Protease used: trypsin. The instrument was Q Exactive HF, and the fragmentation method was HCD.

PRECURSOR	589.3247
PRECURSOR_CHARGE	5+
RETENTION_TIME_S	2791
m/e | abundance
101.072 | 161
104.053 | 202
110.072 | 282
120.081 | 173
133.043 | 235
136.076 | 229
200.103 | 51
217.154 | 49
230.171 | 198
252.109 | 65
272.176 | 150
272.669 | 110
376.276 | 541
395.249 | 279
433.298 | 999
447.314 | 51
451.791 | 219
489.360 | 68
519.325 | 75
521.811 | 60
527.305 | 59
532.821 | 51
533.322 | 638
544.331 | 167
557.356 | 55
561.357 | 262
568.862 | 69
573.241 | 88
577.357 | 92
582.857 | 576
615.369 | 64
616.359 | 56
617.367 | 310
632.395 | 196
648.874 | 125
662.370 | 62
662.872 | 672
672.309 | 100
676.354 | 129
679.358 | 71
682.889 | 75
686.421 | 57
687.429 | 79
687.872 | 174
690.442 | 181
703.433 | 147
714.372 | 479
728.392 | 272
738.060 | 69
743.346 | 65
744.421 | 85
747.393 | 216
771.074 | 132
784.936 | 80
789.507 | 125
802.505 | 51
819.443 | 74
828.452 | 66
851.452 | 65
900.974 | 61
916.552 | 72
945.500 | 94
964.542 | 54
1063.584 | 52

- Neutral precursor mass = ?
  Subtract 1.00728 from the m/z and multiply the result by 5: 2941.587 Da.

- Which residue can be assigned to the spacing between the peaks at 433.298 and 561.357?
  Taking the difference yields 128.059, in agreement with glutamine (Q), residue mass 128.059.

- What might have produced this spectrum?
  {"[+229.1629]-K[+229.1629]SDIYVC[+57.0215]MISYAHNVAAQGK[+229.1629]": "99%"}

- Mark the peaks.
  * 376.276 = y1
* 433.298 = y2
* 217.154 = y2^2
* 561.357 = y3
* 632.395 = y4
* 703.433 = y5
* 802.505 = y6
* 916.552 = y7
* 527.305 = y8^2
* 687.872 = y11^2
* 744.421 = y12^2
* 395.249 = b3^2
* 451.791 = b4^2
* 533.322 = b5^2
* 582.857 = b6^2
* 662.872 = b7^2
* 728.392 = b8^2
* 784.936 = b9^2
* 828.452 = b10^2
* 945.500 = b12^2
* 676.354 = b13^3
* 714.372 = b14^3
* 747.393 = b15^3
* 771.074 = b16^3
* 544.331 = y3-17
* 272.669 = y3-17^2
* 615.369 = y4-17
* 679.358 = y11-17^2
* 819.443 = b10-18^2
* 900.974 = b11-18^2
* 200.103 = int(AQ)
* 252.109 = int(HN)
* 101.072 = imm Q
* 104.053 = imm M
* 110.072 = imm H
* 133.043 = imm C(cam)
* 136.076 = imm Y
* 230.171 = intact tag

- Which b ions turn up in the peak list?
  b3, b4, b5, b6, b7, b8, b9, b10, b12, b13, b14, b15 and b16.

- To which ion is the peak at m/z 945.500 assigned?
  The peak at m/z 945.500 belongs to b12^2, i.e. the first 12 residues (KSDIYVCMISYA), charge 2+.